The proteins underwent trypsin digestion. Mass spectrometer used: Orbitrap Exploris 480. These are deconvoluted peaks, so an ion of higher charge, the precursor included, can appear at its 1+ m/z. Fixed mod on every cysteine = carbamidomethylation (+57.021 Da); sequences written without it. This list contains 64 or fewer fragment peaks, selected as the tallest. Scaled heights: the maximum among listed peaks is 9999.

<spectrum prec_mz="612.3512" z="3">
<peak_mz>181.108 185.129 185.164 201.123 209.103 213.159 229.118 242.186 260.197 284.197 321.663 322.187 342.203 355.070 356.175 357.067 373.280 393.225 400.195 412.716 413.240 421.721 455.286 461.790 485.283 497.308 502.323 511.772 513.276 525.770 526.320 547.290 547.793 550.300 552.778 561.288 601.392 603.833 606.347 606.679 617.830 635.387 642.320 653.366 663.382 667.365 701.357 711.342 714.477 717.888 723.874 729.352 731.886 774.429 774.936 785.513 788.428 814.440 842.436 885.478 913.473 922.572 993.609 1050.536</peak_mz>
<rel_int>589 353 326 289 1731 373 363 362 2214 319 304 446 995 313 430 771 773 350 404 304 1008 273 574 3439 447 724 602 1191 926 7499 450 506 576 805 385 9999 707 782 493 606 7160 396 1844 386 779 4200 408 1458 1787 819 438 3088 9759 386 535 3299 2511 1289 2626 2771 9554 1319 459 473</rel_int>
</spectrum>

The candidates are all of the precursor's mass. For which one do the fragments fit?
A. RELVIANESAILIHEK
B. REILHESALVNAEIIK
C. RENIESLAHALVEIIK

C fits best.

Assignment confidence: 99%
Fragment annotation: 181.108 [internal-AH-CO] | 185.129 [internal-LA] | 185.164 [internal-LV-CO] | 201.123 [internal-SL] | 209.103 [internal-AH] | 213.159 [internal-LV] | 229.118 [internal-VE] | 242.186 [y2-H2O] | 260.197 [y2] | 284.197 [internal-ALV] | 321.663 [b5++] | 322.187 [internal-LAH] | 342.203 [internal-LVE] | 356.175 [b6-H2O++] | 373.280 [y3] | 393.225 [internal-LAHA] | 400.195 [b3] | 412.716 [b7-H2O++] | 413.240 [internal-ALVE] | 421.721 [b7++] | 455.286 [internal-LVEI] | 461.790 [y8++] | 485.283 [a4] | 497.308 [y9++] | 502.323 [y4] | 513.276 [b4] | 525.770 [b9++] | 552.778 [b10-NH3++] | 561.288 [b10++] | 601.392 [y5] | 606.347 [parent-H2O+++] | 606.679 [parent-NH3+++] | 617.830 [b11++] | 642.320 [b5] | 667.365 [b12++] | 701.357 [a6] | 711.342 [b6-H2O] | 714.477 [y6] | 729.352 [b6] | 731.886 [b13++] | 785.513 [y7] | 788.428 [b14++] | 814.440 [a7] | 842.436 [b7] | 885.478 [a8] | 913.473 [b8] | 922.572 [y8] | 993.609 [y9] | 1050.536 [b9]